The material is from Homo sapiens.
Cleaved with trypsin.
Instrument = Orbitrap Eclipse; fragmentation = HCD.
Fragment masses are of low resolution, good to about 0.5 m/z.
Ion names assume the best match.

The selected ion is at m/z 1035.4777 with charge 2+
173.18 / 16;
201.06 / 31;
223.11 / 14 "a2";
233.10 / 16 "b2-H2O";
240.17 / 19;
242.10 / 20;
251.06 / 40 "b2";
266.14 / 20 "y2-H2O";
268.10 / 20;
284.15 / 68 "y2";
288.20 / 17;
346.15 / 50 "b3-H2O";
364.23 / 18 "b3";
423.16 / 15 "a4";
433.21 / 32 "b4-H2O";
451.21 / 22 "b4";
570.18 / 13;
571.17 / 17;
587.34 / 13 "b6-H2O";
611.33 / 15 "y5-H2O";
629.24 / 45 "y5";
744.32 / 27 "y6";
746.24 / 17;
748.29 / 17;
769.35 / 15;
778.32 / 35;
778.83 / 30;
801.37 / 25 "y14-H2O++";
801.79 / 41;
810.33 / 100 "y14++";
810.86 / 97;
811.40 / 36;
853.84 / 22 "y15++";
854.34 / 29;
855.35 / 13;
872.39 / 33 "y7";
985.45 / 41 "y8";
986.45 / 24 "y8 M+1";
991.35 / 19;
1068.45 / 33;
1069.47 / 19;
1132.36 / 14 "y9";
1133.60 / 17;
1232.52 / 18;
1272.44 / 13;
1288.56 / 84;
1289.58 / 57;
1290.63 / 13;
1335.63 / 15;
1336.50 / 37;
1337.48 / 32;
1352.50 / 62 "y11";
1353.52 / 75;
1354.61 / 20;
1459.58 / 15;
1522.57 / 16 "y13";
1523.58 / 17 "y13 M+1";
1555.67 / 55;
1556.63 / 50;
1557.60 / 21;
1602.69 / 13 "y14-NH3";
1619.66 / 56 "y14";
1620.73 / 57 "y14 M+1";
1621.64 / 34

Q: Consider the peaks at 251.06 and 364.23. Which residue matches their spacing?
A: The gap comes to 113.17. The residue that fits is leucine or isoleucine (L/I), residue mass 113.08.

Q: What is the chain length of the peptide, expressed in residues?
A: The peptide has 18 residues.

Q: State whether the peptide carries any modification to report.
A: Yes - oxidation on M10.

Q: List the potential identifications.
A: YSLSPGIGYM(ox)IQDTEDHK - near certain, 99%

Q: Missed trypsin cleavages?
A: No, none.

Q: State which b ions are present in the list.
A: b2, b3 and b4.